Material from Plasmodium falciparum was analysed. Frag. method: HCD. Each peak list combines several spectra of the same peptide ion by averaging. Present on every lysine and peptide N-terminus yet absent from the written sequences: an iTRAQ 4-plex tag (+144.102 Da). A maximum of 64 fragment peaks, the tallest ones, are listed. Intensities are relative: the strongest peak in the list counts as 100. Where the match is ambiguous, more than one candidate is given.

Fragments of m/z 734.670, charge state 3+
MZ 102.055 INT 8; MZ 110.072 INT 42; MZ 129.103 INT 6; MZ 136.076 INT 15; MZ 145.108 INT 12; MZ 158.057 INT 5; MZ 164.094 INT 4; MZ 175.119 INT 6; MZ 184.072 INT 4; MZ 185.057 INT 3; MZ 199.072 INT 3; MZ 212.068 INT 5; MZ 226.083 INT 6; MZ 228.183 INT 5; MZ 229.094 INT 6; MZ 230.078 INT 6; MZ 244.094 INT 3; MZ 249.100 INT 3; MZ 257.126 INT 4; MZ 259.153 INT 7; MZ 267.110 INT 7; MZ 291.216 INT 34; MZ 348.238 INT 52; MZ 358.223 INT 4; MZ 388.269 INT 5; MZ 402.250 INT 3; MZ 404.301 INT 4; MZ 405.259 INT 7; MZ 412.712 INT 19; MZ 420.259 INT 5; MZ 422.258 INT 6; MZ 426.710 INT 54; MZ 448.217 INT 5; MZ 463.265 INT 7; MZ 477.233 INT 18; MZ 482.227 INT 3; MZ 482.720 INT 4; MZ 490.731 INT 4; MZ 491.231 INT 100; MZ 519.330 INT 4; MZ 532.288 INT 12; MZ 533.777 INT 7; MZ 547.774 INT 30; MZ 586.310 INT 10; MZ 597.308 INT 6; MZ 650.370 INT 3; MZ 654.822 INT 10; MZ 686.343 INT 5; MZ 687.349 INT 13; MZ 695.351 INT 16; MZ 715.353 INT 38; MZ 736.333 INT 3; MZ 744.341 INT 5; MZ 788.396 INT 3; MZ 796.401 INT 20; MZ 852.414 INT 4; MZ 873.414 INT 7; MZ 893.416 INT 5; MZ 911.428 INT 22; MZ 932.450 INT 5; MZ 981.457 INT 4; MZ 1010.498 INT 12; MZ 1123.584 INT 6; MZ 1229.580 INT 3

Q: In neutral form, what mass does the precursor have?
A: 2200.988 Da [(m/z − 1.00728) × 3].

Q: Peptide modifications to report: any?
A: Yes, the peptide is modified: phosphorylation on S13.

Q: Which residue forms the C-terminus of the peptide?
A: Lysine, symbol K.

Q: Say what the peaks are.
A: y1 = 291.216 | y2 = 348.238 | y3 = 463.265 | y11++ = 744.341 | b1 = 259.153 | b2 = 358.223 | b4 = 586.310 | b5 = 715.353 | b6 = 852.414 | b6++ = 426.710 | b7 = 981.457 | b7++ = 491.231 | b8++ = 547.774 | b9++ = 597.308 | b10++ = 654.822 | y4-H3PO4 = 532.288 | y5-H3PO4 = 695.351 | y6-H3PO4 = 796.401 | y7-H3PO4 = 911.428 | y8-H3PO4 = 1010.498 | y9-H3PO4 = 1123.584 | b7-H2O++ = 482.227 | b7-NH3++ = 482.720 | a5 = 687.349 | int(NE-H2O) = 226.083 | int(NN) = 229.094 | int(NE) = 244.094 | int(EH-H2O) = 249.100 | int(EH) = 267.110 | imm E = 102.055 | imm H = 110.072 | imm Y = 136.076 | tag ion = 145.108

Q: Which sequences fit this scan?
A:
  NVNNEHELVDTYS(ph)DGK - very strong, 98%

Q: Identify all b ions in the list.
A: b1, b2, b4, b5, b6, b7, b8, b9 and b10.

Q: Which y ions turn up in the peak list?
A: y1, y2, y3 and y11.

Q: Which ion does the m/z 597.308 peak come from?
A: The signal at m/z 597.308 corresponds to b9++, namely the first 9 residues (NVNNEHELV), charge 2+.